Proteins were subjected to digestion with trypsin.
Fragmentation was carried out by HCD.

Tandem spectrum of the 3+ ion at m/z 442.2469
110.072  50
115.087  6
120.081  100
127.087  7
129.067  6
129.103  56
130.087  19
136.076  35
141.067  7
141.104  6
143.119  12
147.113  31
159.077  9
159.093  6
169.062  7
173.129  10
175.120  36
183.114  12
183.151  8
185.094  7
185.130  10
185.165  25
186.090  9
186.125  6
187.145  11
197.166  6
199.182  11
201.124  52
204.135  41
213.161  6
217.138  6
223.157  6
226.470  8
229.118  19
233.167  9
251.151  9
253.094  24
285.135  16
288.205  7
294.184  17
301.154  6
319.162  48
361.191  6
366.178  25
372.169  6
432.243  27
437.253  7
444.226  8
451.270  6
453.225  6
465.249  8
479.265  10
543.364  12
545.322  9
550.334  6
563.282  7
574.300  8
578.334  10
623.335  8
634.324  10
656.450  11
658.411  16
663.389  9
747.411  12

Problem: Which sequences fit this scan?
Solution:
1. VLDHLLAMLN(deam)GK: very high, 99%

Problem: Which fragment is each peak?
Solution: 110.072 is immonium H, 129.103 is y1-H2O, 130.087 is y1-NH3, 147.113 is y1, 185.165 is a2, 186.125 is y2-H2O, 204.135 is y2, 213.161 is b2, 301.154 is y3-H2O, 319.162 is y3, 366.178 is int. LDH, 432.243 is y4, 437.253 is a4, 465.249 is b4, 479.265 is int. LDHL, 550.334 is a5, 563.282 is y5, 578.334 is b5, 634.324 is y6, 747.411 is y7

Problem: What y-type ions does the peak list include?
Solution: y1, y2, y3, y4, y5, y6 and y7.

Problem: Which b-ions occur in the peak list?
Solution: b2, b4 and b5.

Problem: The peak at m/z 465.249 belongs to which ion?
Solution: The ion at m/z 465.249 is b4, corresponding to the first 4 residues (VLDH), charge 1+.

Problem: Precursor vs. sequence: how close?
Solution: With a calculated m/z of 442.2480, the error comes to -2.4 ppm.